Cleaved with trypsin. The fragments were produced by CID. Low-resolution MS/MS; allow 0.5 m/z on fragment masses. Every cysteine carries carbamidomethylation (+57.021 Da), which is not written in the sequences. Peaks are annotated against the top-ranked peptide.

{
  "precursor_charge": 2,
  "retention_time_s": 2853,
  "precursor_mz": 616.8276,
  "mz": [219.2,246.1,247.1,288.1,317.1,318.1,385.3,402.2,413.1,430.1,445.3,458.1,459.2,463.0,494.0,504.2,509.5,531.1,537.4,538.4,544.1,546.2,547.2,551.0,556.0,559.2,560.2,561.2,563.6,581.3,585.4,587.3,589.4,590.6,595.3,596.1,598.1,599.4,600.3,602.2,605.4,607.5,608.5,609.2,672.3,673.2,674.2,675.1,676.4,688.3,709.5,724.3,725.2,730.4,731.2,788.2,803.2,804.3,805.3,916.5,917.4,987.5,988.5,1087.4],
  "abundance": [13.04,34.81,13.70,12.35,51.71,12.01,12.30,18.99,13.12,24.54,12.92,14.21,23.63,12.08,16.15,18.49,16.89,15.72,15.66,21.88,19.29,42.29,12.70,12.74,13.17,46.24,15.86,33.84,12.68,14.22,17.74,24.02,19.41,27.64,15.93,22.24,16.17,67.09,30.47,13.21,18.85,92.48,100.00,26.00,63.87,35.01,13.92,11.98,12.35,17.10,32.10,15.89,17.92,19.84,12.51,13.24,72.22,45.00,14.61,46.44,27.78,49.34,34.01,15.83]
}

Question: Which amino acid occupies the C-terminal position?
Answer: That is lysine (K).

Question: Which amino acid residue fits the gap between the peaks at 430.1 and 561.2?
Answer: Here the gap is 131.1, a match for methionine (M) with its residue mass of 131.0.

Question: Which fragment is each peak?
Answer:
- y3, 317.1
- y5, 559.2
- y6, 672.3
- y7, 803.2
- y8, 916.5
- y9, 987.5
- b2, 246.1
- b4, 430.1
- b5, 561.2
- b7, 788.2
- b4-NH3, 413.1
- b5-NH3, 544.1
- y7^2+ or a4, 402.2
- precursor-H2O^2+, 607.5
- y5 M+1, 560.2
- y6 M+1, 673.2
- y7 M+1, 804.3
- y8 M+1, 917.4
- y9 M+1, 988.5

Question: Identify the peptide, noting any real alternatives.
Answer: MNALMLNQGLK
Assignment confidence: firm

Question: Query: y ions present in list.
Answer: y3, y5, y6, y7, y8 and y9.

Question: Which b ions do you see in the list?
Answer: b2, b4, b5 and b7.

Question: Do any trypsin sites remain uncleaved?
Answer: It has none.